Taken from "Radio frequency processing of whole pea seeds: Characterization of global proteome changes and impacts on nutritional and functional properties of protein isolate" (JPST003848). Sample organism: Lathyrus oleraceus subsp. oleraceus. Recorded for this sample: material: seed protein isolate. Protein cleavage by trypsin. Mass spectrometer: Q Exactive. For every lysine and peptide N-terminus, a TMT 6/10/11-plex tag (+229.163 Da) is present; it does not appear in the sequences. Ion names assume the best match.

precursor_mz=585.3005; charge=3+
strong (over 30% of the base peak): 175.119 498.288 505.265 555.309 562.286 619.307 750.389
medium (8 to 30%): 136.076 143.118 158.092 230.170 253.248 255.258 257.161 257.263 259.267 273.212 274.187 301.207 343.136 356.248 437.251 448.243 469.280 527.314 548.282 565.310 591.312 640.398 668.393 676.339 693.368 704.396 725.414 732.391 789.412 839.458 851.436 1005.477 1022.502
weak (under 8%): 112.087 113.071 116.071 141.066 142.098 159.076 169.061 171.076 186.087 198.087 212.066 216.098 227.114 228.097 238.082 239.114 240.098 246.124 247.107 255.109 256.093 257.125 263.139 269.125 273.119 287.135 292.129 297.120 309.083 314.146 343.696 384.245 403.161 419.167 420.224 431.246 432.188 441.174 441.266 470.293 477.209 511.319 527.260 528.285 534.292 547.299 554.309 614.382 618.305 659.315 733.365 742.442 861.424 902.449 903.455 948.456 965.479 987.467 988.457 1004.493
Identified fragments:
mz,ion
619.31,b5
555.31,b5-64
750.39,y6
175.12,y1
562.29,b4
505.27,b3
498.29,b4-64
448.24,b2
565.31,y4
301.21,b1
437.25,y3
704.40,a6
1022.50,y9
851.44,y7
230.17,intact tag
591.31,a5
274.19,y2
725.41,b7-64
693.37,y5
839.46,b8-64
668.39,b6-64
1005.48,y9-17
273.21,a1
732.39,b6
548.28,y4-17
789.41,b7
676.34,y5-17
158.09,y1-17
136.08,imm Y
257.16,y2-17
441.27,b3-64
314.15,GQQ internal
965.48,y8
186.09,GQ internal
384.25,b2-64
948.46,y8-17
733.37,y6-17
420.22,y3-17
216.10,NT internal
903.46,b8
255.11,GNT-18 internal
273.12,GNT internal
269.13,TGQ-18 internal
292.13,QY internal
141.07,TG-18 internal
534.29,a4
547.30,y4-18
257.13,QQ internal
159.08,TG internal
287.14,TGQ internal
263.14,YV internal
477.21,GQQY internal
198.09,NT-18 internal
112.09,imm R-17
Possible identities:
1) AM[+15.9949]GGGIGNTGQQYVR (confidence 99%)
Calculated mass: 1752.8780 Da | Bonds covered: 14 of 14 | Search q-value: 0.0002 | Protein: Dehydrin (KIW84_011009, A0A9D4YMF5) | Taxon: Pisum sativum | Measured neutral mass: 1752.880 Da | Order not fixed by the main ion series: none